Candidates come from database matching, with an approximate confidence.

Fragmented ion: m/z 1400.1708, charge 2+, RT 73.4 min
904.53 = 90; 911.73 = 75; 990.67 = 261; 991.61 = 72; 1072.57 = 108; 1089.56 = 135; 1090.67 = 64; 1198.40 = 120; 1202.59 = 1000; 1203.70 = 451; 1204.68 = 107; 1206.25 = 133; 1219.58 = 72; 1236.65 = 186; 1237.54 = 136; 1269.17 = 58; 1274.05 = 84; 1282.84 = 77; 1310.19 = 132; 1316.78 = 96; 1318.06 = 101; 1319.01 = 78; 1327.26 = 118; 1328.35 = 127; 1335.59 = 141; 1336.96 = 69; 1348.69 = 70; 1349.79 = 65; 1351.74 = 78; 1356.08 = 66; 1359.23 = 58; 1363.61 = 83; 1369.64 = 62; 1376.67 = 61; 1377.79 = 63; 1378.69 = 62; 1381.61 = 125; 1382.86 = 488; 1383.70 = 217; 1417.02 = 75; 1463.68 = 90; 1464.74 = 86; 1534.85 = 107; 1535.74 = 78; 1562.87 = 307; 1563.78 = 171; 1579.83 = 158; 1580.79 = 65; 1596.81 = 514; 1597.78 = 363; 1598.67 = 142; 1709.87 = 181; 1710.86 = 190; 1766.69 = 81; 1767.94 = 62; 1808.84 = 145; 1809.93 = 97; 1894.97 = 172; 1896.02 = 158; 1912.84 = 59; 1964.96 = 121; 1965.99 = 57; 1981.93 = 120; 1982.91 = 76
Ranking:
- SGPFGQIFRPDN[Deamidated]FVFGQSGAGNNWAK, probability 0.35
- SGPFGQIFRPDNFVFGQSGAGNNWAK selected as M+1, probability 0.25
- SGPFGQ[Deamidated]IFRPDNFVFGQSGAGNNWAK, probability 0.15
Ions assigned (first sequence):
b11 1202.59
b11 13C 1203.70
y15 1597.78
b9 990.67
y12 1236.65
y15-H2O 1579.83
y15 13C 1598.67
y13 1335.59
y12 13C 1237.54
y11 1089.56
y22++ 1206.25
y24++ 1328.35
b18-H2O 1964.96
b25++ 1327.26
y11-NH3 1072.57
y9 904.53
b9 13C 991.61
y12-NH3 1219.58
y11 13C 1090.67

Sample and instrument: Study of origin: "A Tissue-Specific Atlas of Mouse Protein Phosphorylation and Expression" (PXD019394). The specimen is from Mus musculus. The sample: run type: fraction series; material: brain; extract: whole proteome, in-gel tryptic digest; fraction: 5. Digestion: trypsin. The spectra come from LTQ Orbitrap, and fragmentation was by CID. Fragments were measured at unit resolution, so match them within 0.5 m/z.